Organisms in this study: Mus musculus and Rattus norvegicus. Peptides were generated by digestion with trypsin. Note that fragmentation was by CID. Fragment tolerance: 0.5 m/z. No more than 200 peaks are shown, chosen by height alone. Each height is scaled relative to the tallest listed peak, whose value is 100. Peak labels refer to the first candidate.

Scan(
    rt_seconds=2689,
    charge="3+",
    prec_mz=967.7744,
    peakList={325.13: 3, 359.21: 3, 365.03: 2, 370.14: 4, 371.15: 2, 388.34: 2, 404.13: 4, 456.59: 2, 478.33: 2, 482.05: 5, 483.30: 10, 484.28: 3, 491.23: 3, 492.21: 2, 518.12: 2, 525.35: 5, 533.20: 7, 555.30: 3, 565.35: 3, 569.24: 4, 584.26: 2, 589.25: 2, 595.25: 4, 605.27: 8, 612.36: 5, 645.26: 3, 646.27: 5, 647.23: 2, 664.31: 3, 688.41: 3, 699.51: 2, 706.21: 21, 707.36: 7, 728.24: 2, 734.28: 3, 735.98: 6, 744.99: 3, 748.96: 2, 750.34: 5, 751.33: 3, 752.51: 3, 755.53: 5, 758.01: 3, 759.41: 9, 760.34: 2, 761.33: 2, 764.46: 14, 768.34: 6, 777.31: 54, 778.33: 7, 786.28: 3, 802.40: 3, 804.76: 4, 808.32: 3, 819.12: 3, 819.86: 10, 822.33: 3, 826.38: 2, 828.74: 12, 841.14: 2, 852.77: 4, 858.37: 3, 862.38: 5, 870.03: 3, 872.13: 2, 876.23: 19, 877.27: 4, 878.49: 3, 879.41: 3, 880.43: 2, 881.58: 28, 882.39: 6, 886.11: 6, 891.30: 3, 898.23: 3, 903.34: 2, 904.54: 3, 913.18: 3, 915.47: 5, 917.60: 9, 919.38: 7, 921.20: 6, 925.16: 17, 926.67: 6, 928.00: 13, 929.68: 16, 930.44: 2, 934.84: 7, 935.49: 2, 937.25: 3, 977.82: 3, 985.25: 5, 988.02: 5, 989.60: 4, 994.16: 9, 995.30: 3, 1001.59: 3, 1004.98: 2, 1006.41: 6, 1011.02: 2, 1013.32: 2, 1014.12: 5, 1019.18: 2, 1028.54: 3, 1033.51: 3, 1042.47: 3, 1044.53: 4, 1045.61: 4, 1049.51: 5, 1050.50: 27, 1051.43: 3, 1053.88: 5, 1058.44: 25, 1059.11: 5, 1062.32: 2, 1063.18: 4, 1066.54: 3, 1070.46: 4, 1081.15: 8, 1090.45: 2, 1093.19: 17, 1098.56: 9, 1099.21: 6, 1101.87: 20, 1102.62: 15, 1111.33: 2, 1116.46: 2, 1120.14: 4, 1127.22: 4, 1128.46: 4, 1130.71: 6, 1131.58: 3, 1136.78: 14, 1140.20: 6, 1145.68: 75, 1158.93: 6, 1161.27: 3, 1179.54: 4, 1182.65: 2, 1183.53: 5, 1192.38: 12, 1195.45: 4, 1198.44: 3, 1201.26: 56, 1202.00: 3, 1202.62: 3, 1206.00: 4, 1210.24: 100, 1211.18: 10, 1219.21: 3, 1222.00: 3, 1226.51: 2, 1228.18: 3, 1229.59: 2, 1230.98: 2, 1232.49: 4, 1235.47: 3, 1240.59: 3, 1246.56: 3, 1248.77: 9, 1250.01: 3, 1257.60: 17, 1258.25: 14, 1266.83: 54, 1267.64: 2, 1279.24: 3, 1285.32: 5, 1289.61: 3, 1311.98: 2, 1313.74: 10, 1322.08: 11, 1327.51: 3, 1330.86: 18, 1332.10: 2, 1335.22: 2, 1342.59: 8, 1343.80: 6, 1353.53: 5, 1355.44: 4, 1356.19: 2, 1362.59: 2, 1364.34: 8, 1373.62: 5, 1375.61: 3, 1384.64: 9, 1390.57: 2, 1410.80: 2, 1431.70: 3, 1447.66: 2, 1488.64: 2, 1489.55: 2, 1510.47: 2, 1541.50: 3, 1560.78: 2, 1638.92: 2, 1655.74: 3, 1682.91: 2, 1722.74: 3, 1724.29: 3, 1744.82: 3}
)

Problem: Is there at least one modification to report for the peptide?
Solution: Yes, the peptide has propionamide on C18.

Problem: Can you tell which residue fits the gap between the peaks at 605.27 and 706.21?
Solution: Taking the difference yields 100.94, in agreement with threonine (T), residue mass 101.05.

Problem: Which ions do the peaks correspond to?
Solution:
y4	404.13
y5	491.23
y6	605.27
y7	706.21
y8	777.31
y9	876.23
y10	1050.50
y11	1179.54
y12	1342.59
y14²⁺	764.46
y15	1655.74
y15²⁺	828.74
y17²⁺	929.68
y18²⁺	994.16
y19²⁺	1058.44
y20²⁺	1101.87
y21²⁺	1145.68
y22²⁺	1210.24
y23²⁺	1266.83
y24²⁺	1330.86
y25³⁺	925.16
b4	370.14
b5	483.30
b6	612.36
b8	786.28
b9	915.47
b10	1044.53
b12	1246.56
b14	1431.70
b16	1722.74
b20²⁺	1098.56
b25²⁺	1313.74
y8-H2O	759.41
y20-H2O²⁺	1093.19
y23-H2O²⁺	1257.60
b17-H2O²⁺	917.60
y15-NH3²⁺ or y15-H2O²⁺	819.86
y21-H2O²⁺ or y21-NH3²⁺	1136.78
y24-NH3²⁺ or y24-H2O²⁺	1322.08
b5 13C	484.28
y7 13C	707.36
y8 13C	778.33
y9 13C	877.27
y10 13C	1051.43

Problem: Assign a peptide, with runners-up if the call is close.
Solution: GALQIESSEESDQGKYEC[Propionamide]VATNSAGTR
Confidence: 0.90